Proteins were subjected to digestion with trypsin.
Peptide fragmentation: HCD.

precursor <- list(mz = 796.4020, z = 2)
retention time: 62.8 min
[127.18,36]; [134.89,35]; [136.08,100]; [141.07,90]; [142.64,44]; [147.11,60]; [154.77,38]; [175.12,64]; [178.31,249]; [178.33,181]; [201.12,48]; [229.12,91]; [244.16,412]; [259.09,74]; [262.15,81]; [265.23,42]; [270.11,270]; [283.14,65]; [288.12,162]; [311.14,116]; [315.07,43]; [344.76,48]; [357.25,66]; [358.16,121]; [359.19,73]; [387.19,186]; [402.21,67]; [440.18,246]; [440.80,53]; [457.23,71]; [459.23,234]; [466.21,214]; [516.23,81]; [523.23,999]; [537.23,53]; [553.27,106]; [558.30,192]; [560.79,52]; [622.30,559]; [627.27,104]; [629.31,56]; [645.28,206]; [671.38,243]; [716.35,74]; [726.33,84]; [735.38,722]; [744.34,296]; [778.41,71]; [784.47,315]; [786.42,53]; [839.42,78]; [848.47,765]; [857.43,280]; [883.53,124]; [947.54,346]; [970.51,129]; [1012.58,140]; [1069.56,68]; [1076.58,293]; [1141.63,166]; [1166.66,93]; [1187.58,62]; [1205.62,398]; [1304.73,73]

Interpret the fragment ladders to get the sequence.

The neutral mass of the precursor (m/z 796.4020, 2+) is 1590.789 Da.

y ladder, read from the C-terminal end, beginning with water plus a proton (19.018):
y1 175.12: +156.10 = R
y2 262.15: +87.03 = S
y4 466.21: +204.06 = possibly G + M(+15.99) (order not shown)
y5 523.23: +57.02 = G
y6 622.30: +99.07 = V
y7 735.38: +113.08 = L/I
y8 848.47: +113.09 = L/I
y9 947.54: +99.07 = V
y10 1076.58: +129.04 = E
y11 1205.62: +129.04 = E
Remaining mass between the last y ion and MH+: 386.18 = unidentified residues

b series from the N-terminal end, starting value H+ (1.007):
b? 288.12: +287.11 = possibly T + W (order not shown)
b? 387.19: +99.07 = V
b? 516.23: +129.04 = E
b? 645.28: +129.05 = E
b? 744.34: +99.06 = V
b? 857.43: +113.09 = L/I
b? 970.51: +113.08 = L/I

Result: [gap 287.11]VEEVLLVG[gap 204.06]SR, incomplete where a mass is shown. Mass does not tell L from I, so L stands for either.

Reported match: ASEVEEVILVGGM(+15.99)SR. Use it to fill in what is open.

287.11 Da is ASE, whose residues add up to 287.112.
204.06 Da is GM(+15.99), whose residues add up to 204.057.
The peptide's calculated mass is 1590.792 Da.

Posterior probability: 0.99
Fragment ions:
- y5, 523.23
- y8, 848.47
- y7, 735.38
- y6, 622.30
- y11, 1205.62
- y9, 947.54
- y8-CH4SO, 784.47
- b7, 744.34
- y10, 1076.58
- b8, 857.43
- b3-H2O, 270.11
- y7-CH4SO, 671.38
- y5-CH4SO, 459.23
- y4, 466.21
- b6, 645.28
- y6-CH4SO, 558.30
- b4, 387.19
- y11-CH4SO, 1141.63
- b3, 288.12
- y10-CH4SO, 1012.58
- b9, 970.51
- EVE internal, 358.16
- b6-H2O, 627.27
- EV internal, 229.12
- b2-H2O, 141.07
- b7-H2O, 726.33
- y2, 262.15
- b5, 516.23
- b8-H2O, 839.42
- EE internal, 259.09
- y7-H2O++, 359.19
- VEEV internal, 457.23
- y4-CH4SO, 402.21
- y1, 175.12
- EV-CO internal, 201.12